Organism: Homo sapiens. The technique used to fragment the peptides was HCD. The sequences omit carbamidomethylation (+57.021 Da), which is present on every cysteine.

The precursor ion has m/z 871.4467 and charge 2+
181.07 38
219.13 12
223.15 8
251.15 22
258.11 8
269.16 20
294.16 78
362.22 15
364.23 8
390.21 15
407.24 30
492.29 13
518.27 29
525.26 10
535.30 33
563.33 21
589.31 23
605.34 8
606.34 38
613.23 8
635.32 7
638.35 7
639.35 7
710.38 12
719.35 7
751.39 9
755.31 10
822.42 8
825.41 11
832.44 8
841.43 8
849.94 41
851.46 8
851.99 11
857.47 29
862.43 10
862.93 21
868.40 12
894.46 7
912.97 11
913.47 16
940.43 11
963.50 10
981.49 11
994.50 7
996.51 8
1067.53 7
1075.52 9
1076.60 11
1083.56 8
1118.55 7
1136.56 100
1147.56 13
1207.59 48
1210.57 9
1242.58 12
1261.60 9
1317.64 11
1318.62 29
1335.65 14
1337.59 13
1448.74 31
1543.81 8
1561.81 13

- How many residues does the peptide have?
  15 residues.

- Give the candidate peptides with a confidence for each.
  [+43.0058]-HLLQAPVDDAQEILH
Assignment confidence: 99%
Alternative assignments: n/a

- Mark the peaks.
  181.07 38 b1
219.13 12 ?
223.15 8 ?
251.15 22 y2-18
258.11 8 internal-QE
269.16 20 y2
294.16 78 b2
362.22 15 ?
364.23 8 y3-18
390.21 15 ?
407.24 30 b3
492.29 13 ?
518.27 29 b4-17
525.26 10 ?
535.30 33 b4
563.33 21 ?
589.31 23 b5-17
605.34 8 ?
606.34 38 b5
613.23 8 ?
635.32 7 ?
638.35 7 ?
639.35 7 y5
710.38 12 y6
719.35 7 ?
751.39 9 ?
755.31 10 ?
822.42 8 ?
825.41 11 y7
832.44 8 ?
841.43 8 ?
849.94 41 ?
851.46 8 ?
851.99 11 ?
857.47 29 ?
862.43 10 ?
862.93 21 p-17^2
868.40 12 ?
894.46 7 ?
912.97 11 ?
913.47 16 ?
940.43 11 y8
963.50 10 ?
981.49 11 ?
994.50 7 ?
996.51 8 ?
1067.53 7 ?
1075.52 9 ?
1076.60 11 ?
1083.56 8 ?
1118.55 7 y10-18
1136.56 100 y10
1147.56 13 ?
1207.59 48 y11
1210.57 9 ?
1242.58 12 ?
1261.60 9 ?
1317.64 11 y12-18
1318.62 29 y12-17
1335.65 14 y12
1337.59 13 ?
1448.74 31 y13
1543.81 8 y14-18
1561.81 13 y14

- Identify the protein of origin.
  Protein transport protein Sec23A (SEC23A, Q15436), residues 683 to 697.

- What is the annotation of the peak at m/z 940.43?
  Assignment for m/z 940.43: y8, i.e. the last 8 residues (DDAQEILH), charge 1+.

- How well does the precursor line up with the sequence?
  The calculated m/z equals 871.4470; accordingly, the error equals -0.4 ppm.